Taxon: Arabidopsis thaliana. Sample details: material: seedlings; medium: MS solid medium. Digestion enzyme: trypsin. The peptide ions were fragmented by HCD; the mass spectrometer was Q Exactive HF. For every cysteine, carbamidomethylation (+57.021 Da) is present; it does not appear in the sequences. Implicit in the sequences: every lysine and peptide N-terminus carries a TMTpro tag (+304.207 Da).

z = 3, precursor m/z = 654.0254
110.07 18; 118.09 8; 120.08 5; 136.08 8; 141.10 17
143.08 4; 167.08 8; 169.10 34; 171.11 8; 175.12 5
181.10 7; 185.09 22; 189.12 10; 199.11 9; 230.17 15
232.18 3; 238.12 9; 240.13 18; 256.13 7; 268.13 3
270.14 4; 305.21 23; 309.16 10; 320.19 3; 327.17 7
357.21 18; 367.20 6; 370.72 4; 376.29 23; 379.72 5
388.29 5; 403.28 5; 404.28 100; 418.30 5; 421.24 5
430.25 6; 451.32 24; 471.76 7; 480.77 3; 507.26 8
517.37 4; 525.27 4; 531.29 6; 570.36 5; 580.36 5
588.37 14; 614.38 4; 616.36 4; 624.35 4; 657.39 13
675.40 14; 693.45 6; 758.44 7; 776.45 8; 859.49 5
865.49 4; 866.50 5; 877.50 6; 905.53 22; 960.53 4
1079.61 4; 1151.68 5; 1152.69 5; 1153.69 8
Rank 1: VPSSTTTTPASAPTPAAV
P(correct): 90%
Modifications: only the fixed ones
Neutral mass: 1959.054 Da
Residues the ladder does not order: P2-S3, T7-T14, P15-A16
Marked peaks: [(404.28, "b1"), (376.29, "a1"), (305.21, "intact tag"), (240.13, "internal-PAA"), (357.21, "y4"), (588.37, "b3"), (675.40, "b4"), (657.39, "b4-H2O"), (189.12, "y2"), (238.12, "internal-PAS-H2O"), (776.45, "b5"), (118.09, "y1"), (171.11, "y2-H2O"), (327.17, "internal-PASA"), (758.44, "b5-H2O"), (256.13, "internal-PAS"), (877.50, "b6"), (367.20, "internal-APTP"), (859.49, "b6-H2O"), (570.36, "b3-H2O"), (270.14, "internal-TPA"), (960.53, "b7-H2O"), (525.27, "internal-PASAPT")]